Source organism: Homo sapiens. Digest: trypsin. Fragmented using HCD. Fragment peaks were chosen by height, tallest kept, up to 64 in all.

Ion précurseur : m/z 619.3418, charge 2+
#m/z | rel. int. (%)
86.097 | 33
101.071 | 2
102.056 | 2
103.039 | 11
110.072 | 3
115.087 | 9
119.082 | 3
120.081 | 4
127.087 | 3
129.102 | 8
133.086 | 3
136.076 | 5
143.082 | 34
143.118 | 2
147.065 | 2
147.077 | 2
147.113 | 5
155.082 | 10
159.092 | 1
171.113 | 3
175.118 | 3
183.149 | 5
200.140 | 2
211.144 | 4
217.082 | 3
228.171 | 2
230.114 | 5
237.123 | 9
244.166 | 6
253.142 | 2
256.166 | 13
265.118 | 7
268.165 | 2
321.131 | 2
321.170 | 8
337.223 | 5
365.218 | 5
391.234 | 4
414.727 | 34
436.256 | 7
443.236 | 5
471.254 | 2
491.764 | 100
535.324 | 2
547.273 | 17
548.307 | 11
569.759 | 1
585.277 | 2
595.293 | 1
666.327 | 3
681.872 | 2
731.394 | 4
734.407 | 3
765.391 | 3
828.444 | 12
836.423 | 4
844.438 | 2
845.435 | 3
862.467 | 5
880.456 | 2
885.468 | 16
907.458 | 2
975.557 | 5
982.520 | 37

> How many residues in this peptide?
12 residues long.

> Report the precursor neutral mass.
1236.669 Da, calculated as (m/z − 1.00728) × 2.

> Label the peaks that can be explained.
Imm-L/I 86.097
Imm-E 102.056
a1 115.087
internal-PG-CO 127.087
y1-H2O 129.102
b1 143.082
y1 147.113
internal-PG 155.082
internal-LP-CO 183.149
internal-LP 211.144
internal-ES 217.082
a2 228.171
b2 256.166
internal-LPG 268.165
internal-LPGP 365.218
y8²⁺ 414.727
internal-PGPIA 436.256
y9²⁺ 443.236
y10²⁺ 491.764
y5 547.273
y11²⁺ 548.307
y7 731.394
y8 828.444
y9 885.468
y10 982.520

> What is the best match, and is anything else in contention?
[Carbamyl]-VLPGPIAPESSK
Chance of being right: 99%

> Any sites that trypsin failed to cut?
Count: 0.

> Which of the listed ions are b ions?
b1 and b2.